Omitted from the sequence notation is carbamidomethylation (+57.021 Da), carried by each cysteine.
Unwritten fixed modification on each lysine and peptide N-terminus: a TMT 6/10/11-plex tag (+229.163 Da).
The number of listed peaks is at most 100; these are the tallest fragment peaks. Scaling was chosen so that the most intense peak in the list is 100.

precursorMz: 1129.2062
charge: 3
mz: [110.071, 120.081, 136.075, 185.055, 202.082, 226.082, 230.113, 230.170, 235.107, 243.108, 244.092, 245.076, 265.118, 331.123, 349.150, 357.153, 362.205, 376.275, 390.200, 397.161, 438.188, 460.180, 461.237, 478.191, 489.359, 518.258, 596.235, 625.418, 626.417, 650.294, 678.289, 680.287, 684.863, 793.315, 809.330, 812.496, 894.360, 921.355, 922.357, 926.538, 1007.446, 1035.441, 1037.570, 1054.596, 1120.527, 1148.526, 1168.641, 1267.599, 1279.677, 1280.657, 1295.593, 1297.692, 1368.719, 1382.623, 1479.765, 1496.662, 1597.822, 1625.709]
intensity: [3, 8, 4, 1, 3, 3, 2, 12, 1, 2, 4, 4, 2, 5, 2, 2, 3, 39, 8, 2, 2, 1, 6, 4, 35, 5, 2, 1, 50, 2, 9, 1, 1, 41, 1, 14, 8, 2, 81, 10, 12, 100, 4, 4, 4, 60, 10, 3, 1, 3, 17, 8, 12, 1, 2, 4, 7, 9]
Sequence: CAGCDELIFSNEYTQAENQNWHLK
Est. probability: 99%
Modifications: only the fixed ones; Monoisotopic mass: 3384.5909 Da; Bonds covered: 22 of 23; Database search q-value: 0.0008; Residues the ladder does not order: T14-Q15
What each peak is: immonium H (110.07), immonium F (120.08), immonium Y (136.08), int. SN (202.08), int. NE-H2O (226.08), int. TQ (230.11), cleaved tag (230.17), int. FS (235.11), int. NQ (243.11), int. NE (244.09), int. DE (245.08), int. YT (265.12), int. SNE (331.12), int. FSN (349.15), int. NQN (357.15), a1 (362.21), y1 (376.28), b1 (390.20), int. NWH (438.19), b2 (461.24), int. FSNE (478.19), y2 (489.36), b3 (518.26), y3 (626.42), a4 (650.29), b4 (678.29), y9^2+ (684.86), b5 (793.32), y4 (812.50), a6 (894.36), b6 (922.36), y5 (926.54), a7 (1007.45), b7 (1035.44), y6-NH3 (1037.57), y6 (1054.60), a8 (1120.53), b8 (1148.53), y7 (1168.64), a9 (1267.60), y8-H2O (1279.68), y8-NH3 (1280.66), b9 (1295.59), y8 (1297.69), y9 (1368.72), b10 (1382.62), b11 (1496.66), y11 (1597.82), b12 (1625.71)

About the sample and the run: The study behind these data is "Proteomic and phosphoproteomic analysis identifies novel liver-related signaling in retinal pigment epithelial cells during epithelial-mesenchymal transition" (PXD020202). Sample source (organism): Homo sapiens. Sample conditions: strain: hiPSC-derived retinal pigment epithelium (from IMR-90 fibroblast iPSCs); material: cells. enzyme=trypsin. What were the spectra measured on? Q Exactive. Fragment m/z values are singly charged equivalents where a charge could be assigned, and as recorded otherwise.